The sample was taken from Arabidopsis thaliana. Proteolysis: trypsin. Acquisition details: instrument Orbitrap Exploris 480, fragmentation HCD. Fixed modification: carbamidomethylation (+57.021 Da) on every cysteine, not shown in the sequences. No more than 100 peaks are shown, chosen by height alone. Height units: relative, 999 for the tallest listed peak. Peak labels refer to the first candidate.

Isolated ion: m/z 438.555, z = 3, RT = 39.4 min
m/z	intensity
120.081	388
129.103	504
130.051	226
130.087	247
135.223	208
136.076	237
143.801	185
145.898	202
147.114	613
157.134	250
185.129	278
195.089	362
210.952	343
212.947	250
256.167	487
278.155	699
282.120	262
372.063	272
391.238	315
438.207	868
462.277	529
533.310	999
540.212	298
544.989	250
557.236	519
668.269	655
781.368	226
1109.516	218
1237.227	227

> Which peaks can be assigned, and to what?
[(147.114, "y1 +K"), (278.155, "y2 +M"), (391.238, "y3 +L"), (462.277, "y4 +A"), (533.310, "y5 +A"), (195.089, "b2 +GH"), (282.120, "b3 +S"), (540.212, "b5 +EE"), (668.269, "b6 +Q"), (129.103, "y1-H2O"), (130.087, "y1-NH3"), (157.134, "int LA-CO"), (185.129, "int LA"), (256.167, "int LAA")]

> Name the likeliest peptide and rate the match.
GHSEEQLAALMK, 0.99

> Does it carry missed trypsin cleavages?
No missed sites.

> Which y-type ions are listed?
y1, y2, y3, y4 and y5.

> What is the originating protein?
Immune-associated nucleotide-binding protein 8 (IAN8, P54120), residues 265 to 276 (shared; other genes: 5).